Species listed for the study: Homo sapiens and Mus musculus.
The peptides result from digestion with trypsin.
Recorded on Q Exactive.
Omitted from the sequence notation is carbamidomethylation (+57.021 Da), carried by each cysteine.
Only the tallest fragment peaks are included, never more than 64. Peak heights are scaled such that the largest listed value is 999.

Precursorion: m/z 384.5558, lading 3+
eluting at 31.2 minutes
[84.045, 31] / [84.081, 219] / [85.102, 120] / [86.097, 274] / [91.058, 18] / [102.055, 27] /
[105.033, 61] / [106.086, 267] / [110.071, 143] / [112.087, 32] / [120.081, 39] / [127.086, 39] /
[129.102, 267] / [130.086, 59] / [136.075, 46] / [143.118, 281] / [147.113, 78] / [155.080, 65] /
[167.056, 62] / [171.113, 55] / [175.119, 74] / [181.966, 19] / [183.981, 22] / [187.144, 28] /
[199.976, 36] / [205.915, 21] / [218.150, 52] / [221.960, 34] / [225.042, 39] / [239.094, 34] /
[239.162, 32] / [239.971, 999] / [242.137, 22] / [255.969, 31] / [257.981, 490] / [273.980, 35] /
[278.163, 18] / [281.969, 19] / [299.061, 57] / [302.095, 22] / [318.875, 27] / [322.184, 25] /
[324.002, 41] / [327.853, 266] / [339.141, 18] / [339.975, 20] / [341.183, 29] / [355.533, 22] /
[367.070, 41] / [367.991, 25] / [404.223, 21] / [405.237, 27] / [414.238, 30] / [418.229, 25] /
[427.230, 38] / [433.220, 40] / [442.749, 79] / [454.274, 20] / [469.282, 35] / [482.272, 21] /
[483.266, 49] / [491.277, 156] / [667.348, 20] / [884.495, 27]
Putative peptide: GLPGSGKTHVAK - firm
Chemical formula: C50H86N16O15
Theoretical neutral mass: 1150.6459 Da
Mass error: -0.2 ppm
Matched intensity: 40%
Precursor neutral mass: 1150.646 Da
Peak annotations:
[84.045, 31] = n/a / [84.081, 219] = imm. K-NH3 / [85.102, 120] = n/a / [86.097, 274] = imm. L/I / [91.058, 18] = n/a / [102.055, 27] = n/a /
[105.033, 61] = n/a / [106.086, 267] = n/a / [110.071, 143] = imm. H / [112.087, 32] = n/a / [120.081, 39] = n/a / [127.086, 39] = n/a /
[129.102, 267] = y1-H2O / [130.086, 59] = y1-NH3 / [136.075, 46] = n/a / [143.118, 281] = a2 / [147.113, 78] = y1 / [155.080, 65] = n/a /
[167.056, 62] = n/a / [171.113, 55] = b2 / [175.119, 74] = n/a / [181.966, 19] = n/a / [183.981, 22] = n/a / [187.144, 28] = n/a /
[199.976, 36] = n/a / [205.915, 21] = n/a / [218.150, 52] = y2 / [221.960, 34] = n/a / [225.042, 39] = n/a / [239.094, 34] = n/a /
[239.162, 32] = n/a / [239.971, 999] = n/a / [242.137, 22] = n/a / [255.969, 31] = n/a / [257.981, 490] = n/a / [273.980, 35] = n/a /
[278.163, 18] = y5^2+ / [281.969, 19] = n/a / [299.061, 57] = n/a / [302.095, 22] = n/a / [318.875, 27] = n/a / [322.184, 25] = n/a /
[324.002, 41] = n/a / [327.853, 266] = y10^3+ / [339.141, 18] = n/a / [339.975, 20] = n/a / [341.183, 29] = b8-NH3^2+ / [355.533, 22] = n/a /
[367.070, 41] = n/a / [367.991, 25] = n/a / [404.223, 21] = n/a / [405.237, 27] = y8-H2O^2+ / [414.238, 30] = y8^2+ / [418.229, 25] = b9^2+ /
[427.230, 38] = PGSGK internal / [433.220, 40] = n/a / [442.749, 79] = y9^2+ / [454.274, 20] = y4 / [469.282, 35] = n/a / [482.272, 21] = y10-H2O^2+ /
[483.266, 49] = n/a / [491.277, 156] = y10^2+ / [667.348, 20] = n/a / [884.495, 27] = y9